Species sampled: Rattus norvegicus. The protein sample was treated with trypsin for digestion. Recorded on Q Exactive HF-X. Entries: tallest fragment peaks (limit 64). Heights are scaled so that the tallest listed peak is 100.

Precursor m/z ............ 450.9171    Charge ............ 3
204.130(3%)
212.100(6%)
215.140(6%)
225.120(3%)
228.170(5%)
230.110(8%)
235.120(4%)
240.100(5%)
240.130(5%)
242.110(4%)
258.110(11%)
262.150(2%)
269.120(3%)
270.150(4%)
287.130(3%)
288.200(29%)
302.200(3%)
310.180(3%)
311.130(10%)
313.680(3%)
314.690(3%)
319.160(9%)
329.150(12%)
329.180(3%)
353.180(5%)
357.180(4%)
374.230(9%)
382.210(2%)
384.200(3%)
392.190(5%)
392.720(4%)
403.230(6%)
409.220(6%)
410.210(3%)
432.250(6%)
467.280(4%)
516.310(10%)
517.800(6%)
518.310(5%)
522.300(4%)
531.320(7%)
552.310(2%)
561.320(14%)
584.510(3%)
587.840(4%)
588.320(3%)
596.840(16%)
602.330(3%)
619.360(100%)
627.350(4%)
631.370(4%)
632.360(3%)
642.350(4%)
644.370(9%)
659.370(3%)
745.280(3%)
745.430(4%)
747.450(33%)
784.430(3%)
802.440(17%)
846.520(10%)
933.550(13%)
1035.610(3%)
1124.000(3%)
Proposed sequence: SAASTSVKPIFSR
Confidence: firm
Calculated mass: 1349.7303 Da; Mass error: -0.6 ppm; Share of listed intensity explained: 52%; Bonds covered: 11 of 12; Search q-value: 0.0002; Organism: Rattus norvegicus; Order not shown by the fragments: S12-R13
Ions assigned: {"y2": 262.150, "y3": 409.220, "y4": 522.300, "y5": 619.360, "y5^2": 310.180, "y6": 747.450, "y6^2": 374.230, "y7": 846.520, "y8": 933.550, "y8^2": 467.280, "y9^2": 517.800, "y10^2": 561.320, "y11^2": 596.840, "y12^2": 632.360, "b3": 230.110, "y3-NH3": 392.190, "y5-NH3": 602.330, "y10-H2O^2": 552.310, "y11-H2O^2": 587.840, "y11-NH3^2": 588.320, "b3-H2O": 212.100, "internal-VK": 228.170}